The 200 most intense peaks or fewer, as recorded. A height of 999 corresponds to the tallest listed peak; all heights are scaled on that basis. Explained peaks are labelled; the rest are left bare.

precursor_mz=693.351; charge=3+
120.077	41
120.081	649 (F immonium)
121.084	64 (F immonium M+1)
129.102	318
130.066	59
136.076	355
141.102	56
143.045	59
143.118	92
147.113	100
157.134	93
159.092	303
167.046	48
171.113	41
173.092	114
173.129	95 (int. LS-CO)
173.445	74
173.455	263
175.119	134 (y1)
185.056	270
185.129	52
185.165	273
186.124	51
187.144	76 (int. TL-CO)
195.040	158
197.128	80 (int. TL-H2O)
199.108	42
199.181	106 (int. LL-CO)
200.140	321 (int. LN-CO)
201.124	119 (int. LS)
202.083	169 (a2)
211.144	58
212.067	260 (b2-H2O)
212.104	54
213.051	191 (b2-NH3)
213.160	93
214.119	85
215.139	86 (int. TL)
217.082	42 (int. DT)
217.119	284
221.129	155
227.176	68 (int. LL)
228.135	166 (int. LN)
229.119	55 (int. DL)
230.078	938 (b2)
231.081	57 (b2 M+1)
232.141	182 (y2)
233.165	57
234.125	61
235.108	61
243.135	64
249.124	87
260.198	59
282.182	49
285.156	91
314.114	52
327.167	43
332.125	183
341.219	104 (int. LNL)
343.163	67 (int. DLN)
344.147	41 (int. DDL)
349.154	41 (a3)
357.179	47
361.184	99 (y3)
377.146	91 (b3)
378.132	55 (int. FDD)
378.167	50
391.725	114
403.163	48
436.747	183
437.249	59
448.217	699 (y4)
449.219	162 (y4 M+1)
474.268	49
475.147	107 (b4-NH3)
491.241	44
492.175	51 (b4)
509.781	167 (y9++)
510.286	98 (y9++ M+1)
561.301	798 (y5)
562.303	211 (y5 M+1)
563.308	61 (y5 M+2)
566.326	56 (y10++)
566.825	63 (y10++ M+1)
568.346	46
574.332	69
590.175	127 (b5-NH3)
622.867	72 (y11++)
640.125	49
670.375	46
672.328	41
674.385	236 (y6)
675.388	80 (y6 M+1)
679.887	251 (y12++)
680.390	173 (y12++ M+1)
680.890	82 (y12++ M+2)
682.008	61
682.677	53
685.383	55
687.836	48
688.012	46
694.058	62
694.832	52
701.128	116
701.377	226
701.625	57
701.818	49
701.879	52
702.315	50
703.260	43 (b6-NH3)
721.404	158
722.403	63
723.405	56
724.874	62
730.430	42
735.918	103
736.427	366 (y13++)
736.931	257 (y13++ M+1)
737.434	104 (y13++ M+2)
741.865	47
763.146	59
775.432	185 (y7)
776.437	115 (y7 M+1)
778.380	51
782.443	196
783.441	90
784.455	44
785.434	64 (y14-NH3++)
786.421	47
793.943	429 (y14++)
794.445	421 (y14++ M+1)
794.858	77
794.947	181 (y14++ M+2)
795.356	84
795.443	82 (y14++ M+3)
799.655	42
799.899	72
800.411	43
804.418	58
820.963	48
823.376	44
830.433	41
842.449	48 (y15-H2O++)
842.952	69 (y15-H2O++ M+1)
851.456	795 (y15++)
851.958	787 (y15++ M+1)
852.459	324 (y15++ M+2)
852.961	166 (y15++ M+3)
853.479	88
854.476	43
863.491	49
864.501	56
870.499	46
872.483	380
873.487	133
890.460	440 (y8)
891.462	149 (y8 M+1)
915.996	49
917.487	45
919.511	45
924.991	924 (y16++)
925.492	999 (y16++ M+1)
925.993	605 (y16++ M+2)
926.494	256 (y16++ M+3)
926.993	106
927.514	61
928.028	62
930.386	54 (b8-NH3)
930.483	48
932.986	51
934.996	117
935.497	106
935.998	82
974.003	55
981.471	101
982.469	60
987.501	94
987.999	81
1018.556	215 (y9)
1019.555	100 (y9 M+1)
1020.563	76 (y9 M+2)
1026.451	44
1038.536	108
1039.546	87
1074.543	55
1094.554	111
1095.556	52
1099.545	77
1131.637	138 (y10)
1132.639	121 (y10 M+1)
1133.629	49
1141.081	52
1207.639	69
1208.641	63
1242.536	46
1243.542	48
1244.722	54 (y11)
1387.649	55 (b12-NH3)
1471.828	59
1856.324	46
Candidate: DNFDDLNLLKDTLLSEGR, probability 99%
Elemental formula: C89H144N24O33 | Theoretical neutral mass: 2077.0328 Da | Cleavages seen: 16 of 17 | Precursor neutral mass: 2077.031 Da | Stretches of unproven order: D1-N2

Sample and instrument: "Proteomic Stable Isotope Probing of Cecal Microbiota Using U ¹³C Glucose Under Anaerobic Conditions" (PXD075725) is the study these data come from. Conditions of this sample: organism: mouse cecal microbiota; treatment: 100% U-13C glucose labelling; medium: deoxygenated M9 medium with 0.3 g/L sodium thioglycolate; setting: anaerobic incubation. Proteolysis: trypsin. Precursors were fragmented using HCD; instrument: Orbitrap Fusion Lumos.